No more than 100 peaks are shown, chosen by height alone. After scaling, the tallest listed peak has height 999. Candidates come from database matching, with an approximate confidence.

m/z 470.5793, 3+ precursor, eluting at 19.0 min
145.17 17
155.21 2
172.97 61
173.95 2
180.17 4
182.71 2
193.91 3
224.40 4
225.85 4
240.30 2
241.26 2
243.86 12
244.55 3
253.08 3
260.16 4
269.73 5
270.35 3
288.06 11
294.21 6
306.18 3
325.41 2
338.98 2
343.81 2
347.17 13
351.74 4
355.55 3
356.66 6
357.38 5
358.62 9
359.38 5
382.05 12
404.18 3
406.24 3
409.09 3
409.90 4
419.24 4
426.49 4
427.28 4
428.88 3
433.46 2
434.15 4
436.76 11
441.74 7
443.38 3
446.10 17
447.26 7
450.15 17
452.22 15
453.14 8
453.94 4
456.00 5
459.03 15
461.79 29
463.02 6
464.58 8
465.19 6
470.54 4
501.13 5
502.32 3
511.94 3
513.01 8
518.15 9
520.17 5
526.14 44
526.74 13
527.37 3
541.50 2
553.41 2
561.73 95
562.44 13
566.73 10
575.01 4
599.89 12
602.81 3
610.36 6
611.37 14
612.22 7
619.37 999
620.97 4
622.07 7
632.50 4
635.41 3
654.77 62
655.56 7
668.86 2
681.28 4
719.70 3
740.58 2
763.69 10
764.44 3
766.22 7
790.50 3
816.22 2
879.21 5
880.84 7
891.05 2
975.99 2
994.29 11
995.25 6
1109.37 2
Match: TADAC[Carbamidomethyl]GAHGVIIPK
Conf.: 0.99
Alternatives: none in contention
PTMs: carbamidomethylation on C5 | Molecular formula: C60H100N18O19S | Error: +2.0 ppm | Intensity explained: 70% | Backbone bonds with an ion: 4 of 13 | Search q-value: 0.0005 | Order not fixed by the main ion series: C5-K14
Annotated peaks: 619.37 [y12++] | 561.73 [y11++] | 654.77 [y13++] | 172.97 [b2] | 526.14 [y10++] | 461.79 [b10-H2O++]

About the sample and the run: Sample organism: Trichococcus patagoniensis. The study examines cold adaptation in the psychrotolerant bacterium Trichococcus patagoniensis, which grows best at 30 °C but can grow below 0 °C and produces exopolysaccharide in the cold. Proteomes of cells grown at 0 °C and 30 °C were compared in quadruplicate cultures. Each sample was split into 4 gel slices, and the exopolysaccharide was characterised. Cleaved with trypsin. Spectra were recorded on LTQ Orbitrap using CID fragmentation. Expect fragment mass errors of up to 0.5 m/z.